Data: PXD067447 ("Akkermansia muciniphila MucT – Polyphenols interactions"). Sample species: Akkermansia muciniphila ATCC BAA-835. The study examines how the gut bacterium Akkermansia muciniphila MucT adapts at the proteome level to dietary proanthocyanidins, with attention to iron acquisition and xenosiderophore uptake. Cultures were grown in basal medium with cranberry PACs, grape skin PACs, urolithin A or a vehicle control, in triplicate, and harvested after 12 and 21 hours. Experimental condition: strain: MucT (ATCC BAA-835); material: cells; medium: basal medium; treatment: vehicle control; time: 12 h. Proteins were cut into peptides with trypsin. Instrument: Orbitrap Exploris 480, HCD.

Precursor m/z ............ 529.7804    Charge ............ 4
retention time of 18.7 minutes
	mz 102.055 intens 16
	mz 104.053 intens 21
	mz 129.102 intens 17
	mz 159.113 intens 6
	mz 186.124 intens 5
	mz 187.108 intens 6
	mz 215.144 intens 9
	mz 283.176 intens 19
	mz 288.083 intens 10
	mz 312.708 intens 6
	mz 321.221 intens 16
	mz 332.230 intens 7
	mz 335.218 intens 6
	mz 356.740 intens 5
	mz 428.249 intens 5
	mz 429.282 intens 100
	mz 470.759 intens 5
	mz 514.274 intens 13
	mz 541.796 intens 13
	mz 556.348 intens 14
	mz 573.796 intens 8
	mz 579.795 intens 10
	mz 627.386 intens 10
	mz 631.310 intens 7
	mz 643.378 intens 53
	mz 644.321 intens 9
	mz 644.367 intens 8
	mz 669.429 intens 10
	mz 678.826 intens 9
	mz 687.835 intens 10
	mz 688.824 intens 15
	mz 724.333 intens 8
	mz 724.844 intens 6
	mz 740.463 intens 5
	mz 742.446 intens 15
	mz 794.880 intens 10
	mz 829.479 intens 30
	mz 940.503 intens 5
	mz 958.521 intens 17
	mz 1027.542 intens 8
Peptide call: KKVAELADDGMESVDVPGKK
Probability: 0.99
PTMs: none
Formula: C90H154N24O32S
Calculated mass: 2115.0882 Da
Precursor mass error: +2.0 ppm
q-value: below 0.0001
Source protein: Transcription termination factor Rho (rho, B2UQ10)
Residues: 61-80
Measured neutral mass: 2115.092 Da
Fragment annotation:
  332.230 y3
  429.282 y4
  215.144 y4^2+
  643.378 y6
  742.446 y7
  829.479 y8
  958.521 y9
  573.796 y11^2+
  631.310 y12^2+
  688.824 y13^2+
  129.102 b2^2+
  556.348 b5
  669.429 b6
  335.218 b6^2+
  740.463 b7
  428.249 b8^2+
  1027.542 b10
  514.274 b10^2+
  579.795 b11^2+
  644.321 b12^2+
  687.835 b13^2+
  794.880 b15^2+
  940.503 y9-H2O
  470.759 y9-H2O^2+
  678.826 b13-H2O^2+
  159.113 int(SV-CO)
  186.124 int(GK)
  187.108 int(SV)
  283.176 int(PGK)
  288.083 int(DDG)
  102.055 Imm-E
  104.053 Imm-M